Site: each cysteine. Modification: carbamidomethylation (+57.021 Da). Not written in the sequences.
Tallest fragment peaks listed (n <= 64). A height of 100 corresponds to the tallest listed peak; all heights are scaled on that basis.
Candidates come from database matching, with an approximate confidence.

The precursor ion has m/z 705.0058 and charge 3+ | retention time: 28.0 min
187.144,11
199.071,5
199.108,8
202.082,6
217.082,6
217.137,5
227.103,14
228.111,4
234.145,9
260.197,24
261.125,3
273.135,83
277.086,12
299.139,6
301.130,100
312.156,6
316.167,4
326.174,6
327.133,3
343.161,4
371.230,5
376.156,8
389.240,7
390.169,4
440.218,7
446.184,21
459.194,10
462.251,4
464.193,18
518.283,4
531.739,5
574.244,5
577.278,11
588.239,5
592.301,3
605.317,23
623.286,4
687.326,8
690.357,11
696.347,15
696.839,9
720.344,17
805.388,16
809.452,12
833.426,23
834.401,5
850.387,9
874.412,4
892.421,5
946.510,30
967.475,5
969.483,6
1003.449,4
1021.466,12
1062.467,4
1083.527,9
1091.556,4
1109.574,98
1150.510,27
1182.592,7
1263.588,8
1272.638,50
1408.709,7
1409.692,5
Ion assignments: 234.145 y2 | 462.251 y4 | 809.452 y7 | 969.483 y8 | 1083.527 y9 | 1182.592 y10 | 892.421 y15++ | 217.082 b2 | 199.071 b2-H2O | 312.156 b3-H2O | 459.194 b4-H2O | 588.239 b5-H2O
Best candidate: ESIM[Oxidation]EVPEVNCPHIDISK 0.90
Modified residues: oxidation on M4 | Chemical formula: C89H145N23O32S2 | Theoretical neutral mass: 2111.9867 Da | Mass error: +4.2 ppm | Residues whose order the peaks leave open: E1-S2, M4-E8, P12-I14, D15-I16, S17-K18
Another precursor seems to contribute: HYYLLDSEELK/2 at m/z 705.35, with 260.197 y2 | 301.130 b2 | 389.240 y3 | 464.193 b3 | 518.283 y4 | 577.278 b4 | 605.317 y5 | 690.357 b5 | 720.344 y6 | 805.388 b6 | 833.426 y7 | 946.510 y8 | 1021.466 b8 | 1109.574 y9 | 1150.510 b9 | 1263.588 b10 | 1272.638 y10

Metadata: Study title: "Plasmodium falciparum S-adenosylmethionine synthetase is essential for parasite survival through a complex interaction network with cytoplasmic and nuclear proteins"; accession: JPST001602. Sample conditions: organism: Plasmodium falciparum; strain: NF54; extract: streptavidin pull-down of biotinylated proteins; method: nanoLC-MS/MS Orbitrap Exploris 480 DDA positive mode. Proteolysis: trypsin. Fragmentation = HCD.